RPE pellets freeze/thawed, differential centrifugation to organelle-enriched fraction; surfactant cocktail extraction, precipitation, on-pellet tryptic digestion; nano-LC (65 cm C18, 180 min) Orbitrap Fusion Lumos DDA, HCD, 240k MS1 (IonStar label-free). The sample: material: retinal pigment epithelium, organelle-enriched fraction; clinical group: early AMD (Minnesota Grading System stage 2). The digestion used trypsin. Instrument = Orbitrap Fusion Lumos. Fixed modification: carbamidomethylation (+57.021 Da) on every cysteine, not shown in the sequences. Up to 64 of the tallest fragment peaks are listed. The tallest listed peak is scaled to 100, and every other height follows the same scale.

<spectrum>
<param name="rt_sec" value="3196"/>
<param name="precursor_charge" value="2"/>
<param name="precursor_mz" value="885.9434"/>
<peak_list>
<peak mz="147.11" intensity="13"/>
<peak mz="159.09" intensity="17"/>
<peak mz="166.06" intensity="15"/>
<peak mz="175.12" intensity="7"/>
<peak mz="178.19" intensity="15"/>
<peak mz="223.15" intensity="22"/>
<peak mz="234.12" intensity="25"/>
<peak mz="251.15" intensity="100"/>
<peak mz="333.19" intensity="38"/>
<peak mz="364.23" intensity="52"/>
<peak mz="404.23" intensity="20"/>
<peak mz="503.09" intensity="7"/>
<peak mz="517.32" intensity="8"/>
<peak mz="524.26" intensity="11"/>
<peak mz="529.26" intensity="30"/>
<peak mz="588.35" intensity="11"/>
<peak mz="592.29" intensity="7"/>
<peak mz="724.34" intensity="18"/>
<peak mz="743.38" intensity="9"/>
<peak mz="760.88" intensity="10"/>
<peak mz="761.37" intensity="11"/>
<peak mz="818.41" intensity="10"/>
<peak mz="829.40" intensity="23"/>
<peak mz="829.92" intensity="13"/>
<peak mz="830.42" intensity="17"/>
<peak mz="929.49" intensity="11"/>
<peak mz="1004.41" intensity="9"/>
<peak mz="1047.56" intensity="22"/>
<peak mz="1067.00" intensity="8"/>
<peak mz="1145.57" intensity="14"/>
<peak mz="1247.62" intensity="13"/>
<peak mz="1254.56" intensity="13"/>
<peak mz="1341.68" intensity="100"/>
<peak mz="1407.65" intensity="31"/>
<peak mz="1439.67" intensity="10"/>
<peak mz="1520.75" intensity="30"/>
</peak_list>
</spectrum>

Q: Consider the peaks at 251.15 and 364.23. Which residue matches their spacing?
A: The residue matching the gap of 113.08 is leucine or isoleucine (L/I), residue mass 113.08.

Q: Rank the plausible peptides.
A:
- LHLCAETKDDALAWK (99%)

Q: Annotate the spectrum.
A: b2 at 251.15 | b3 at 364.23 | y2 at 333.19 | y12 at 1407.65 | y13 at 1520.75 | y14++ at 829.40 | y9 at 1047.56 | a2 at 223.15 | y3 at 404.23 | b6 at 724.34 | immonium W at 159.09 | y1 at 147.11 | y11 at 1247.62 | b11 at 1254.56 | y8-NH3 at 929.49 | b4 at 524.26 | y5 at 588.35 | y7 at 818.41 | y13++ at 760.88 | y4 at 517.32 | b10++ at 592.29

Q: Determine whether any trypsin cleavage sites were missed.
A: Yes; the enzyme missed 1, after K8.

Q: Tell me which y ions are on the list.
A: y1, y2, y3, y4, y5, y7, y9, y11, y12, y13 and y14.

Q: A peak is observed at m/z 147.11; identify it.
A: m/z 147.11 is assigned as y1, that is, the last residue (K), charge 1+.